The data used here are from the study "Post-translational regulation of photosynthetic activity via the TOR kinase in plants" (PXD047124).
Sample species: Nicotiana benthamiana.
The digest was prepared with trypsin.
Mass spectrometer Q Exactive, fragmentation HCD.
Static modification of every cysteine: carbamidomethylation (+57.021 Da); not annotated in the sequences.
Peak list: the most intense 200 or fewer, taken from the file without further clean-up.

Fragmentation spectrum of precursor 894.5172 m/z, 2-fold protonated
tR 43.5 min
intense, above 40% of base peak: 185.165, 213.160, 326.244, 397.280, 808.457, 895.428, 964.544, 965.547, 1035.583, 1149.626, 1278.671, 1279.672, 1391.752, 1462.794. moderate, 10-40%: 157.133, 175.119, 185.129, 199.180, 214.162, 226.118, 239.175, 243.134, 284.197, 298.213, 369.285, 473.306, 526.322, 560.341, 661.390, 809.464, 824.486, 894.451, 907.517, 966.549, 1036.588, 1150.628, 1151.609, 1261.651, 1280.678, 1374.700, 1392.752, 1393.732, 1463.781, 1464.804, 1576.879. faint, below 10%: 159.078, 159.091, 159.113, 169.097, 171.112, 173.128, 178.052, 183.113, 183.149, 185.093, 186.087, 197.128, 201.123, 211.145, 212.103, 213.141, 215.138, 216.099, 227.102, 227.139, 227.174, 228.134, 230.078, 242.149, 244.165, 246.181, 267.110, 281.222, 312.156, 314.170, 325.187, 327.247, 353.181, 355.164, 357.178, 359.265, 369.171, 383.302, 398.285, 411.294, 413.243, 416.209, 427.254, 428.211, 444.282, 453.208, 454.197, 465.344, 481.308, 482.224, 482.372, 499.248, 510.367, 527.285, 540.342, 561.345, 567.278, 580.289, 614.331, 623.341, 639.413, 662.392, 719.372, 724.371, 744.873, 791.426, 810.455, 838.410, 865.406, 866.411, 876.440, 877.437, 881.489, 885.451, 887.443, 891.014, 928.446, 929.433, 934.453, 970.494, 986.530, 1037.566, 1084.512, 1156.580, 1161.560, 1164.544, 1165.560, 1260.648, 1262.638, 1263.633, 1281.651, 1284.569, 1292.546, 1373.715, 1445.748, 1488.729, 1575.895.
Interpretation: VLLALENAGVFTSGGLVK - 0.99
Mods: none
Elemental formula: C82H138N20O24
Error: +0.3 ppm
Matched intensity: 66%
Cleavages seen: 14 of 17
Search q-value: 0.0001
Assignments: 157.133 (internal LA-CO), 171.112 (internal GL), 185.129 (internal LA), 185.165 (a2), 186.087 (internal NA), 199.180 (internal LL-CO), 213.160 (b2), 214.162 (b2 13C), 215.138 (internal LE-CO), 227.174 (internal LL), 228.134 (internal AGV), 243.134 (internal LE), 246.181 (y2), 298.213 (internal LLA), 314.170 (internal ALE), 326.244 (b3), 327.247 (b3 13C), 357.178 (internal LEN), 359.265 (y3), 369.285 (a4), 397.280 (b4), 398.285 (b4 13C), 411.294 (internal LLAL), 427.254 (internal LALE), 428.211 (internal ALEN), 473.306 (y5), 482.372 (a5), 510.367 (b5), 560.341 (y6), 561.345 (y6 13C), 639.413 (b6), 661.390 (y7), 662.392 (y7 13C), 791.426 (y8-NH3), 808.457 (y8), 809.464 (y8 13C), 824.486 (b8), 907.517 (y9), 964.544 (y10), 965.547 (y10 13C), 966.549 (y10 13C2), 1035.583 (y11), 1036.588 (y11 13C), 1149.626 (y12), 1150.628 (y12 13C), 1260.648 (y13-H2O), 1261.651 (y13-NH3), 1278.671 (y13), 1279.672 (y13 13C), 1280.678 (y13 13C2), 1391.752 (y14), 1392.752 (y14 13C), 1445.748 (y15-NH3), 1462.794 (y15)